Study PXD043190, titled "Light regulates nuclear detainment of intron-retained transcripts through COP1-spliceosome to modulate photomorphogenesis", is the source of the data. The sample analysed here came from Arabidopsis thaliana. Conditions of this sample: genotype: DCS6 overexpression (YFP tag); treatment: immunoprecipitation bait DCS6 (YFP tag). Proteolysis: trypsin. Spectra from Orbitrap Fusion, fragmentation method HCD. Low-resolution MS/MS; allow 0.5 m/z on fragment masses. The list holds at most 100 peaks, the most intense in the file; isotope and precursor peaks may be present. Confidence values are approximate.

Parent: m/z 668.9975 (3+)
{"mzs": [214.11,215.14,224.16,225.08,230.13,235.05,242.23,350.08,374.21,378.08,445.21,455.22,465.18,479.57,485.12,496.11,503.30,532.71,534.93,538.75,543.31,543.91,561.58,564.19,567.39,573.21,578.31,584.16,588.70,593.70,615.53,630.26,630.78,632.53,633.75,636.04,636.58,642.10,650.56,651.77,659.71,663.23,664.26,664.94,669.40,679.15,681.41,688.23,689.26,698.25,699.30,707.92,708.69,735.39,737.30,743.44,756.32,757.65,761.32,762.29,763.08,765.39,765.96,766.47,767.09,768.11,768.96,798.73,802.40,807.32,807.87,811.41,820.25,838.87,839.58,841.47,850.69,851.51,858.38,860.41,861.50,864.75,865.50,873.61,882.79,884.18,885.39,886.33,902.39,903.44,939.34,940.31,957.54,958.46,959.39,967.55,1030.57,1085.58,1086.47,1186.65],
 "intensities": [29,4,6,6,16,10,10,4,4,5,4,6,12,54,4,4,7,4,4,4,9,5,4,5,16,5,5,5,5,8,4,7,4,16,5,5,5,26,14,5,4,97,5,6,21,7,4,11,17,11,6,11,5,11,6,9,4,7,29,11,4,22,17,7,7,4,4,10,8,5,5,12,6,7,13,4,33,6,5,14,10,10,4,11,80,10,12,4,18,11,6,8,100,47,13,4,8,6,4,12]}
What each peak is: 957.54 = y8, 663.23 = precursor-H2O(3+), 882.79 = y15(2+), 479.57 = y8(2+), 958.46 = y8+i, 761.32 = y6, 214.11 = a2, 765.39 = y13(2+), 902.39 = b8-H2O, 689.26 = b6-NH3, 860.41 = y7, 650.56 = y11(2+), 1186.65 = y10, 688.23 = b6-H2O, 707.92 = y12(2+), 762.29 = y6+i, 873.61 = b15(2+) or y15-H2O(2+), 903.44 = b8-H2O+i, 242.23 = b2 or y2-H2O, 543.31 = y9(2+), 503.30 = y4, 224.16 = b2-H2O, 1085.58 = y9, 374.21 = y3, 1086.47 = y9+i
Sequence: QLSM(ox)DDLTKPVEEENIK 0.99
Mods: oxidation on M4 | Elemental formula: C84H141N21O33S | Backbone bonds with an ion: 11 of 16 | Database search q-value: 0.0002 | Precursor neutral mass: 2003.971 Da | Order not fixed by the main ion series: Q1-L2, S3-M4, N15-K17